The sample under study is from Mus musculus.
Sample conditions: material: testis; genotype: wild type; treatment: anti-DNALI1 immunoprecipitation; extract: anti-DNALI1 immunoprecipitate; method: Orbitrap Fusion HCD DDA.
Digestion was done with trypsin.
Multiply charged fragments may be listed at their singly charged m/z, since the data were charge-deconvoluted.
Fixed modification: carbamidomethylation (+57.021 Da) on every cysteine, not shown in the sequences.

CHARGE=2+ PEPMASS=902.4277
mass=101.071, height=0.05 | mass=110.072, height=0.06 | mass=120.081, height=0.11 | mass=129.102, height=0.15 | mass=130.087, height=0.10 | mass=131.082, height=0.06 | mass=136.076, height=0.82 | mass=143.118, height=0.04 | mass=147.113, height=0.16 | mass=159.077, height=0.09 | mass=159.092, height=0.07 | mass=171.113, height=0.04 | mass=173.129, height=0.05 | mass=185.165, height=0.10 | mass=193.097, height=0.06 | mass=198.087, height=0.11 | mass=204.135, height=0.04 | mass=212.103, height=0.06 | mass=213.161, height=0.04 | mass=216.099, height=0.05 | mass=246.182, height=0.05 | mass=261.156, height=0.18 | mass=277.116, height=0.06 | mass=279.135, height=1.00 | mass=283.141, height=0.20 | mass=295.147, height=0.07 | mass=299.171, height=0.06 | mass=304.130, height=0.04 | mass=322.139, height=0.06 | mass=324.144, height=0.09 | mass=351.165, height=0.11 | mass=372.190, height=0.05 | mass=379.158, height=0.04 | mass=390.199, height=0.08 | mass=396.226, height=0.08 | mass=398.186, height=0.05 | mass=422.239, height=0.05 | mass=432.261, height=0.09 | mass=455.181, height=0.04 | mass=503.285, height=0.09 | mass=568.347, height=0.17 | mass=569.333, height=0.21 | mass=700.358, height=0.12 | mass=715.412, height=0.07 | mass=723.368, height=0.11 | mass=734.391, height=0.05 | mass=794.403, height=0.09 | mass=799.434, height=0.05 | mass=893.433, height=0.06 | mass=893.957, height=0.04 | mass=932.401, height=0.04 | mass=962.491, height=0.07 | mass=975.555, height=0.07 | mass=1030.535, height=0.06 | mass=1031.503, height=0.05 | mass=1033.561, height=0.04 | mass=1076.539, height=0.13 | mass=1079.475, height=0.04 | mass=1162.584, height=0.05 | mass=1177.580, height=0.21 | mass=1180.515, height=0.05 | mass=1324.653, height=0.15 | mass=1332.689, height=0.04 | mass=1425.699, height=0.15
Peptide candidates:
  ASGYTFNSYIMHWVK (99%)
Molecular formula: C85H118N20O22S
Precursor mass error: -2.3 ppm
Share of listed intensity explained: 42%
Bonds covered: 9 of 14
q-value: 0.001
Organism: Mus musculus
Ion assignments:
y1	147.113
y2	246.182
y3	432.261
y5	700.358
y9	1177.580
y10	1324.653
y11	1425.699
b2	159.077
b3	216.099
b4	379.158
y1-H2O	129.102
y1-NH3	130.087
b3-H2O	198.087
a2	131.082
a4	351.165
precursor-H2O++	893.433
GYT-H2O internal	304.130
GYT internal	322.139
Imm-H	110.072
Imm-F	120.081
Imm-Y	136.076
Imm-W	159.092